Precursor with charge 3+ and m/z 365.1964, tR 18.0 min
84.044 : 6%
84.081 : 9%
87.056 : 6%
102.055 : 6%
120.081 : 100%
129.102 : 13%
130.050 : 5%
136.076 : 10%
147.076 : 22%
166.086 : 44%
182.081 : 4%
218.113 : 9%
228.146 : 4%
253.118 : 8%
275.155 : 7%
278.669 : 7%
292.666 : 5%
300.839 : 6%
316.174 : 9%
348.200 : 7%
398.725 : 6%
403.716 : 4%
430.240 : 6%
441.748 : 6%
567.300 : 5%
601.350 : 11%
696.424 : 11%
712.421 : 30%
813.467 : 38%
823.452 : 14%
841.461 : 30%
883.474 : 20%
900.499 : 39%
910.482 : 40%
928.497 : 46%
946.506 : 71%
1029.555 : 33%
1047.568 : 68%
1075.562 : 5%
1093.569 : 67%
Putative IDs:
- RAAREKESF (0.99)
Calculated monoisotopic mass: 1092.5676 Da; Error: -0.2 ppm; Intensity explained: 59%; Bond coverage: 5 of 8; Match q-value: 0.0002; Protein: E3 ubiquitin-protein ligase BRE1B (RNF40, O75150); Position in protein: 895-903; Measured neutral mass: 1092.567 Da; Order taken from the database: R1-A2, A3-E5
Ions assigned: 120.081 [immonium F], 1093.569 [precursor], 928.497 [b8], 166.086 [y1], 910.482 [b8-H2O], 900.499 [a8], 813.467 [a7], 712.421 [b6], 841.461 [b7], 823.452 [b7-H2O], 84.081 [immonium K-NH3], 253.118 [y2], 348.200 [b6-NH3^2], 102.055 [immonium E], 84.044 [immonium E-H2O], 567.300 [b5-NH3], 292.666 [b5^2], 228.146 [b2]

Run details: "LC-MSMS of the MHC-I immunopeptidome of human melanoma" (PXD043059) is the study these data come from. Sample origin: Homo sapiens. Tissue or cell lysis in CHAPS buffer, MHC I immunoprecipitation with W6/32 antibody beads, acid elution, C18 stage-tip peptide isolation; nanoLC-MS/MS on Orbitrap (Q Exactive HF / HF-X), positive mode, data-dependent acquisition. The sample: extract: MHC class I immunoprecipitated peptides. No enzymatic digestion preceded the measurement of these peptides.